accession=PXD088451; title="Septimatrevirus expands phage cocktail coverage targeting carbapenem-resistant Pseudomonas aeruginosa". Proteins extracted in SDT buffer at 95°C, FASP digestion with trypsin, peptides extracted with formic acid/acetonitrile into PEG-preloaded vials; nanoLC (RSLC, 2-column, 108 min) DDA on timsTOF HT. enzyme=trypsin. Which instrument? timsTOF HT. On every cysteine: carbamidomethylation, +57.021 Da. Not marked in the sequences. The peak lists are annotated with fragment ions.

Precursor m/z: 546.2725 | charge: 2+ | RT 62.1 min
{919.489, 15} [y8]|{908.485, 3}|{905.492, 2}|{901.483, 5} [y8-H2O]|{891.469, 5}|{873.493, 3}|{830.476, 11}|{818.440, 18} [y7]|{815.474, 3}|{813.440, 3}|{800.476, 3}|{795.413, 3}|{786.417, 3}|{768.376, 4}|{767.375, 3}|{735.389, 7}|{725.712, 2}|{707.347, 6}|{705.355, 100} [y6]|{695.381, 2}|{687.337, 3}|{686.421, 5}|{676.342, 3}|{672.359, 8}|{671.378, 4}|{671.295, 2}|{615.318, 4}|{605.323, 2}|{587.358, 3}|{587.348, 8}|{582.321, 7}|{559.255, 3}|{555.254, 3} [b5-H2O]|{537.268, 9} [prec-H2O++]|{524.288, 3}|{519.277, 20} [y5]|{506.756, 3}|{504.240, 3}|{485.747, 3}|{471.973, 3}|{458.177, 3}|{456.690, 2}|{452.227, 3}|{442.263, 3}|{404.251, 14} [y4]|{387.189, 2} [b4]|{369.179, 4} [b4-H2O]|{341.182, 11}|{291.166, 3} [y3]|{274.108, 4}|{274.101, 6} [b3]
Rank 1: GDTLWDISGK - near certain
Formula: C48H74N12O17 | Precursor mass error: +0.9 ppm | Matched intensity: 56% | Cleavages seen: 6 of 9 | Neutral mass: 1090.530 Da